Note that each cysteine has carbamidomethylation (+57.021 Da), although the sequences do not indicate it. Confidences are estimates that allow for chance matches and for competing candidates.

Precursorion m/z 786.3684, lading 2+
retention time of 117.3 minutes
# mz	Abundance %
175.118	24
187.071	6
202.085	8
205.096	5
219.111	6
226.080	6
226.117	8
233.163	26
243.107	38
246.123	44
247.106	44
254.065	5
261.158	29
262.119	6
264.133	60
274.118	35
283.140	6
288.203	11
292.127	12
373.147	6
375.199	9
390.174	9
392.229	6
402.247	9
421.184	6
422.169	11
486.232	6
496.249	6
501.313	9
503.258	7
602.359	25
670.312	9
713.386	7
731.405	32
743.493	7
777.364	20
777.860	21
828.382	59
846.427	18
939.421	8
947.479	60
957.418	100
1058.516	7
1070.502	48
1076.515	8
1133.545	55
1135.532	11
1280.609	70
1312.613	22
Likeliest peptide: QYFGETDETVNLR - 0.99
Mods: none; Molecular formula: C68H102N18O25; Theoretical neutral mass: 1570.7264 Da; Mass error: -2.6 ppm; Bonds covered: 11 of 12; Stretches of unproven order: Q1-Y2
Labelled peaks: y1 = 175.118, internal GE = 187.071, internal FG = 205.096, a2 = 264.133, b2-H2O = 274.118, y2 = 288.203, b2 = 292.127, y3 = 402.247, b3-H2O = 421.184, b3-NH3 = 422.169, y4 = 501.313, y5 = 602.359, y6-H2O = 713.386, y6 = 731.405, precursor-H2O++ = 777.364, precursor-NH3++ = 777.860, y7 = 846.427, y8 = 947.479, y9-H2O = 1058.516, y9 = 1076.515, y10 = 1133.545, y11 = 1280.609

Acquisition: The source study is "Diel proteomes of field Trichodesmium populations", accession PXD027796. Hand-picked colonies rinsed in filtered seawater, collected on 0.2 µm filters and flash frozen; SDS protein extraction, tube-gel trypsin digestion; 4 h C18 nanoLC gradient on a Q Exactive HF, MS1 m/z 380-1280, data-dependent acquisition. Sample conditions: organism: Trichodesmium; material: colonies of mixed morphology; setting: open ocean surface, subtropical Atlantic; extract: SDS protein extract, tryptic digest. Proteins were subjected to digestion with trypsin. Source instrument: Q Exactive HF.